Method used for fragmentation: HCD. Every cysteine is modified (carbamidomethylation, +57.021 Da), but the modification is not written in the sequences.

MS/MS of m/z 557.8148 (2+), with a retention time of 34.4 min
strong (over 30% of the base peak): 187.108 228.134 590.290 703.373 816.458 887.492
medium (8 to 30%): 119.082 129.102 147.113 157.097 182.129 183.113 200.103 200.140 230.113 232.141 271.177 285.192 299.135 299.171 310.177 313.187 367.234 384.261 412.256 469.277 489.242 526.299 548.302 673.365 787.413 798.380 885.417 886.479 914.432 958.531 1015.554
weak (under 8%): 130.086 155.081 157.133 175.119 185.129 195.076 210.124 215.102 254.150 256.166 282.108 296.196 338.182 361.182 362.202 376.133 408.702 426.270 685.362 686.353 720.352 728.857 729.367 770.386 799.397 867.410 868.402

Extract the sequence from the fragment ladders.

The 2+ precursor ion, m/z 557.8148, has neutral mass 1113.615 Da.

With water plus a proton (19.018) as the starting point, the y ladder from the C-terminus reads:
y1 175.119: +156.101 = R
y2 232.141: +57.022 = G
y3 361.182: +129.041 = E
y4 489.242: +128.060 = Q
y5 590.290: +101.048 = T
y6 703.373: +113.083 = L/I
y7 816.458: +113.085 = L/I
y8 887.492: +71.034 = A
y9 958.531: +71.039 = A
y10 1015.554: +57.023 = G
Intact peptide (MH+) less the final y ion: 99.07 = V

b-ion ladder, read starting at the N-terminus, from a single proton (1.007):
b? 157.097: +156.090 = a gap that may be R, or G + V (this step gives no order)
b? 228.134: +71.037 = A
b? 299.171: +71.037 = A
b? 412.256: +113.085 = L/I

So the match is VGAALLTQEGR, and its mass works out to 1113.614 Da. Note that the steps do not separate L from I.

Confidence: near certain, 99%
What each peak is: 129.10 a2, 157.10 b2, 157.13 int. AL-CO, 175.12 y1, 185.13 int. AL, 200.10 int. GAA, 200.14 a3, 210.12 b3-H2O, 228.13 b3, 230.11 int. TQ, 232.14 y2, 256.17 int. AAL, 271.18 a4, 299.17 b4, 313.19 int. GAAL, 361.18 y3, 384.26 a5, 412.26 b5, 489.24 y4, 590.29 y5, 685.36 y6-H2O, 686.35 y6-NH3, 703.37 y6, 816.46 y7, 887.49 y8, 958.53 y9, 1015.55 y10